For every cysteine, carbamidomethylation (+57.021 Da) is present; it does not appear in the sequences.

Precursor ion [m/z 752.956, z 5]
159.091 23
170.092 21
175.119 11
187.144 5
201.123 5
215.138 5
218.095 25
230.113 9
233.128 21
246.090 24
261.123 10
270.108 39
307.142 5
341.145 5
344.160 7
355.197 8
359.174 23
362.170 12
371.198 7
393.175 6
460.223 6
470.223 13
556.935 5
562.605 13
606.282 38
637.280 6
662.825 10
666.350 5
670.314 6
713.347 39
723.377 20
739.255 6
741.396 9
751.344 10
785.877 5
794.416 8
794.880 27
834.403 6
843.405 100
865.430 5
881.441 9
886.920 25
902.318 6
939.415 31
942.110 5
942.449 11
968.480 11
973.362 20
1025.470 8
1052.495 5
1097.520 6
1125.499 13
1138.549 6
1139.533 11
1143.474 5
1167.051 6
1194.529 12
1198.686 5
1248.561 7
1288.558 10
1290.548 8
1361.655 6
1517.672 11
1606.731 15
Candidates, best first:
- NMITQYWPDRETAPGDISPYTIPEEDRHCIR - high, 90%
Chemical formula: C163H246N46O53S2; Source protein: Importin-7 (IPO7, O95373); Protein positions: 62-92; Species: Homo sapiens; Observed mass: 3759.744 Da
Annotated peaks: 159.091 Imm-W; 175.119 y1; 187.144 internal-IT-CO; 201.123 internal-IS; 215.138 internal-IT; 218.095 a2; 230.113 internal-TQ; 233.128 internal-PY-CO; 246.090 b2; 261.123 internal-PY; 270.108 internal-PGD; 341.145 internal-APGD; 344.160 internal-PYT-H2O; 359.174 b3; 362.170 internal-PYT; 371.198 y5++; 393.175 internal-TQY; 460.223 b4; 470.223 internal-PGDIS; 562.605 y13+++; 606.282 y9++; 662.825 y10++; 670.314 internal-PDRETA; 713.347 y11++; 741.396 y5; 751.344 b6; 785.877 y12-H2O++; 794.880 y12++; 834.403 y13-H2O++; 843.405 y13++; 886.920 y14++; 942.110 y24+++; 942.449 y24+++ iso1; 1194.529 y9-NH3; 1517.672 b12-H2O; 1606.731 b13

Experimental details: This one is from Homo sapiens. Recorded for this sample: material: primary meningeal cells; extract: tryptic digest, total proteome. The sample was digested using trypsin. Instrument | Q Exactive HF.